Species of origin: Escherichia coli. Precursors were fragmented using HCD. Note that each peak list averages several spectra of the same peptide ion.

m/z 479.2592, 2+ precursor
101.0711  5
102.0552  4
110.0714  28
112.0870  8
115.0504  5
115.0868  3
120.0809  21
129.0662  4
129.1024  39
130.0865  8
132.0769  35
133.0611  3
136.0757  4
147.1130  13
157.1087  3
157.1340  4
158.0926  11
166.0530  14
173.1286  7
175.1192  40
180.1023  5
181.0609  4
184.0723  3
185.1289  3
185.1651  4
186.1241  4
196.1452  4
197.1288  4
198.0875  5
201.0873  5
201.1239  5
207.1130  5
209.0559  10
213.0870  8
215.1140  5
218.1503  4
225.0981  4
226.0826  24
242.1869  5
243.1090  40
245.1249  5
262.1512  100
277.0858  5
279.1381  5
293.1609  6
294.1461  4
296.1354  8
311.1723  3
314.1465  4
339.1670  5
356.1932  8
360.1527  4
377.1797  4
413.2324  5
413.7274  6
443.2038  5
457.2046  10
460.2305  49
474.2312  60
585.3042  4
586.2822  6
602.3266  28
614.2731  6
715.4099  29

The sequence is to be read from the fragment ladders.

Precursor neutral mass is 956.504 Da (m/z 479.2592, charge state 2+).

We read the y series from the C-terminus, starting from water plus a proton (19.018):
y1 175.1192: +156.1014 = R
y2 262.1512: +87.0320 = S
y3 377.1797: +115.0285 = D
y4 474.2312: +97.0515 = P
y5 602.3266: +128.0954 = K
y6 715.4099: +113.0833 = L/I
Step from the last y ion to MH+: 242.10 = a gap that fits N + Q (order open)

b ladder from the N-terminus, baseline proton = 1.007:
b2 243.1090: +242.1017 = a gap that fits N + Q (order open)
b3 356.1932: +113.0842 = L/I

Partial sequence: <gap 242.1017>LKPDSR. Any L could be I.

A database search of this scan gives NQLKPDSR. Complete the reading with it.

- NQ: calculated 242.102, observed 242.1017
Whole peptide: calculated 956.504 Da, measured 956.504.

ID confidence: firm
Fragment annotation: 175.1192 [y1] | 262.1512 [y2] | 377.1797 [y3] | 474.2312 [y4] | 602.3266 [y5] | 715.4099 [y6] | 243.1090 [b2] | 356.1932 [b3] | 157.1087 [y1-H2O] | 158.0926 [y1-NH3] | 245.1249 [y2-NH3] | 360.1527 [y3-NH3] | 457.2046 [y4-NH3] | 585.3042 [y5-NH3] | 413.2324 [y7-H2O^2+] | 413.7274 [y7-NH3^2+] | 225.0981 [b2-H2O] | 226.0826 [b2-NH3] | 339.1670 [b3-NH3] | 215.1140 [a2] | 213.0870 [int(PD)] | 242.1869 [int(LK)] | 101.0711 [imm. Q] | 112.0870 [imm. R-NH3]